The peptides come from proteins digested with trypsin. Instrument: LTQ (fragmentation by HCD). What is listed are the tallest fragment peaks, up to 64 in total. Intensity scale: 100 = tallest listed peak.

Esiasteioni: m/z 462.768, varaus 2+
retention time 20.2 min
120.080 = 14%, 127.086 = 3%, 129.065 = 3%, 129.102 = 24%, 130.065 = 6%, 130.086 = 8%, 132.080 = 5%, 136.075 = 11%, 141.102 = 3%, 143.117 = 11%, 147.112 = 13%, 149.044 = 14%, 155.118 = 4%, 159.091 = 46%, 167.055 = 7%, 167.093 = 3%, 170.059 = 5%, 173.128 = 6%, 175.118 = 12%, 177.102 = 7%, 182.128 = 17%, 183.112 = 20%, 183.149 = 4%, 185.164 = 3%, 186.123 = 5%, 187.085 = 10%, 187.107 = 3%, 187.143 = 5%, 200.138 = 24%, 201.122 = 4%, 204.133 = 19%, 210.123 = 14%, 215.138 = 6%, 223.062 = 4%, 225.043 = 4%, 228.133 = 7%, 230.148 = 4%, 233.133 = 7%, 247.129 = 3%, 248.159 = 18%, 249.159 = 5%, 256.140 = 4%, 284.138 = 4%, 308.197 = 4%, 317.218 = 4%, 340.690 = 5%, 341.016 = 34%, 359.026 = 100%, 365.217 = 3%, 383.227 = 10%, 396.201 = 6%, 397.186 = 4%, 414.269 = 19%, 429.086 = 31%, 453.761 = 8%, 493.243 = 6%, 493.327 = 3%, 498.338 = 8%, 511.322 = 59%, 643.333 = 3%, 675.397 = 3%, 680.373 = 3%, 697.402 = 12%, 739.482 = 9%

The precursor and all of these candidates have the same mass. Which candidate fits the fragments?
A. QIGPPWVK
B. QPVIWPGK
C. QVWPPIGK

Answer: C, QVWPPIGK. b and y ions matched: 1 for A, 2 for B and 7 for C.

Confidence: 0.99
Ions assigned:
y1 147.112
y2 204.133
y3 317.218
y4 414.269
y5 511.322
y6 697.402
b2 228.133
y1-H2O 129.102
y1-NH3 130.086
y2-H2O 186.123
y2-NH3 187.107
y6-NH3 680.373
y6-NH3 2+ 340.690
b2-H2O 210.123
b3-H2O 396.201
b3-NH3 397.186
a2 200.138
p-H2O 2+ 453.761
int(PPI) 308.197
int(PPIG) 365.217
imm W 159.091